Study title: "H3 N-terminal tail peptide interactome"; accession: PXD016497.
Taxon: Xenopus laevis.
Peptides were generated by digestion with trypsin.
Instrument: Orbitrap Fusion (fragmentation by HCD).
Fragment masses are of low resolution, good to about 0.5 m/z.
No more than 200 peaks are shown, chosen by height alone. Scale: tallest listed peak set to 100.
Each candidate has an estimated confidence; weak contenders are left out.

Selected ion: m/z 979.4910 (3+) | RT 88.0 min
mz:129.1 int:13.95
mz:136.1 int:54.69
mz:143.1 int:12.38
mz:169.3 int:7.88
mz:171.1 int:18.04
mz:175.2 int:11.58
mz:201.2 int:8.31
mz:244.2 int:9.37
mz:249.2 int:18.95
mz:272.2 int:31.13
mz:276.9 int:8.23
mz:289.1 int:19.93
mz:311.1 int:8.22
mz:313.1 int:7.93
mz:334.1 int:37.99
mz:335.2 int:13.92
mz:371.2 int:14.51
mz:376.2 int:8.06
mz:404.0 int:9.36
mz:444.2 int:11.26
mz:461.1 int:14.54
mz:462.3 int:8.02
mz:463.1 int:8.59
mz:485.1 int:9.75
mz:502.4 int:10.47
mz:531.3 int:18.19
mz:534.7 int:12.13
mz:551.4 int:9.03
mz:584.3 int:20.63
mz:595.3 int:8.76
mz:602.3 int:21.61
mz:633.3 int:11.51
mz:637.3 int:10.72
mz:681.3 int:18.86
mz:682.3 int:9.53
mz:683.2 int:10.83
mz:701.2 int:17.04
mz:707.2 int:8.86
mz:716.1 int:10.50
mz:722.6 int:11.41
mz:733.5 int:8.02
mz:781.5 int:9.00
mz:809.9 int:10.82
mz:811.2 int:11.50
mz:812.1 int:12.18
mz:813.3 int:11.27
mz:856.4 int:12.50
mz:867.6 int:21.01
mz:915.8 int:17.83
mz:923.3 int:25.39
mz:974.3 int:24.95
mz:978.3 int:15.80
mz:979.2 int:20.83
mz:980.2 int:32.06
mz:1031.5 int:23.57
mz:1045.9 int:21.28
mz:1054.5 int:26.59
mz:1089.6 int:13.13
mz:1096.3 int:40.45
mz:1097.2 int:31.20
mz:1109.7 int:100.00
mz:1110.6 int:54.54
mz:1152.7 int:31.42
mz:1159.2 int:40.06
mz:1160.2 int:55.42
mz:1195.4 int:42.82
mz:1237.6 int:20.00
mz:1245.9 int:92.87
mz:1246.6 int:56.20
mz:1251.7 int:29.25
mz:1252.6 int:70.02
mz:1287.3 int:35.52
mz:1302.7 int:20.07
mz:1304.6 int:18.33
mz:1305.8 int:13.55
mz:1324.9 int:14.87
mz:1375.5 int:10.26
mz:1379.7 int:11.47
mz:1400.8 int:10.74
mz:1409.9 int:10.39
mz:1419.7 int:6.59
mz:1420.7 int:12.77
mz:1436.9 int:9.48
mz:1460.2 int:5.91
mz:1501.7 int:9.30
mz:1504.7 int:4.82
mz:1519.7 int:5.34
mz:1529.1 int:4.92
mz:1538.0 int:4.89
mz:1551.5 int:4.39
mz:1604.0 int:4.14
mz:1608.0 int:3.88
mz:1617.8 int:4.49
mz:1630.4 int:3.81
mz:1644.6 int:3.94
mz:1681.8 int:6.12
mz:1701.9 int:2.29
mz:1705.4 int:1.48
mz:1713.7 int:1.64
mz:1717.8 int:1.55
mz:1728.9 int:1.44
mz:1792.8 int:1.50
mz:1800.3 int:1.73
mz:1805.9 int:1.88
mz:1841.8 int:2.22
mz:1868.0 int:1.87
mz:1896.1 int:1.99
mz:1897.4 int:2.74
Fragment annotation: 1245.9 = y22^2, 136.1 = imm. Y, 1096.3 = y19^2, 334.1 = b3, 1152.7 = y20^2, 272.2 = y2, 1054.5 = y9, 923.3 = y8 or y24^3, 1045.9 = y18^2, 584.3 = y5, 681.3 = y6, 1304.6 = y11, 171.1 = b2, 371.2 = y3, 143.1 = a2, 175.2 = y1, 633.3 = b6, 809.9 = y14^2, 682.3 = y6 iso1, 1501.7 = y13-17, 1419.7 = y12, 1617.8 = y14
Assignment: AVYLGELTNDQDVVDHIMNQPNVVPR
Confidence in the match: 99%
Share of listed intensity explained: 29% | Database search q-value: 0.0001 | Protein: UDP-glucose ceramide glucosyltransferase-like 1 (uggt1.L, A0A1L8GB77) | Residues: 644-669 | Protein's organism: Xenopus laevis